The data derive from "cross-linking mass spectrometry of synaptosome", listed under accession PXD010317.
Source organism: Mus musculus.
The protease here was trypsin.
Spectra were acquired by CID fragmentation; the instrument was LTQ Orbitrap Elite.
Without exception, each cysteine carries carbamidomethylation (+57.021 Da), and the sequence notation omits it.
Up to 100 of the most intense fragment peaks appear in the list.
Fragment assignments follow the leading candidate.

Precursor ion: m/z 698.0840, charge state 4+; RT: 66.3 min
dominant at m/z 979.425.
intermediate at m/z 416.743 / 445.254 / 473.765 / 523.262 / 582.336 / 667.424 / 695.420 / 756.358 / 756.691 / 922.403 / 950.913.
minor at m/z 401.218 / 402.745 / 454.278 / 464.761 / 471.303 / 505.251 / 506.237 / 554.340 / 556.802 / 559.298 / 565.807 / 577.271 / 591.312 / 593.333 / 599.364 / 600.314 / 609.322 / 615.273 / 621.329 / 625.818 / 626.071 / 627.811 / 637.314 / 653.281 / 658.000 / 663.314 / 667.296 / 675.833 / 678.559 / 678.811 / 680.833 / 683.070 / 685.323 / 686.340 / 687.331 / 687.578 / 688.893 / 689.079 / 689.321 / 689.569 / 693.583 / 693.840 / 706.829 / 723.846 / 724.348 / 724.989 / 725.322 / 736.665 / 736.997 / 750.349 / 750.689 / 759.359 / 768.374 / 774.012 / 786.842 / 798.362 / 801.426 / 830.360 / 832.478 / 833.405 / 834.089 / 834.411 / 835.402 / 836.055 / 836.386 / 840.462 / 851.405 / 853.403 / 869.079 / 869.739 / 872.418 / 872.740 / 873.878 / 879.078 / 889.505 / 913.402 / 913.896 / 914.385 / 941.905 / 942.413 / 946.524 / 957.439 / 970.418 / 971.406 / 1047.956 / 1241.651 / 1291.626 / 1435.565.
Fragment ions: 523.26 -> y_4 | 725.32 -> y_6 | 577.27 -> y_10++ | 663.31 -> y_12++ | 706.83 -> y_13++ | 786.84 -> y_14++ | 830.36 -> y_15++ | 873.88 -> y_16++ | 922.40 -> y_17++ | 615.27 -> y_17+++ | 950.91 -> y_18++ | 979.43 -> y_19++ | 653.28 -> y_19+++ | 1047.96 -> y_20++ | 736.67 -> y_21+++ | 798.36 -> y_23+++ | 836.06 -> y_24+++ | 869.08 -> y_25+++ | 454.28 -> b_4 | 582.34 -> b_5 | 695.42 -> b_6 | 832.48 -> b_7 | 416.74 -> b_7++ | 889.51 -> b_8 | 445.25 -> b_8++ | 946.52 -> b_9 | 473.77 -> b_9++ | 565.81 -> b_11++ | 609.32 -> b_12++ | 768.37 -> b_15++ | 756.36 -> b_22+++ | 853.40 -> b_24+++ | 505.25 -> y_4-H2O | 506.24 -> y_4-NH3 | 913.40 -> y_17-H2O++ | 913.90 -> y_17-NH3++ | 941.91 -> y_18-H2O++ | 970.42 -> y_19-H2O++ | 464.76 -> b_9-H2O++ | 556.80 -> b_11-H2O++ | 600.31 -> b_12-H2O++ | 723.85 -> b_14-H2O++ | 724.35 -> b_14-NH3++ | 554.34 -> a_5 | 667.42 -> a_6 | 693.58 -> parent-H2O++++ | 737.00 -> y_21+++ isotope | 756.69 -> b_22+++ isotope | 836.39 -> y_24+++ isotope | 942.41 -> y_18-H2O++ isotope
Best hit: (fo)-RVLGQLHGGPSSCSATGTNRSDQYGR, 80%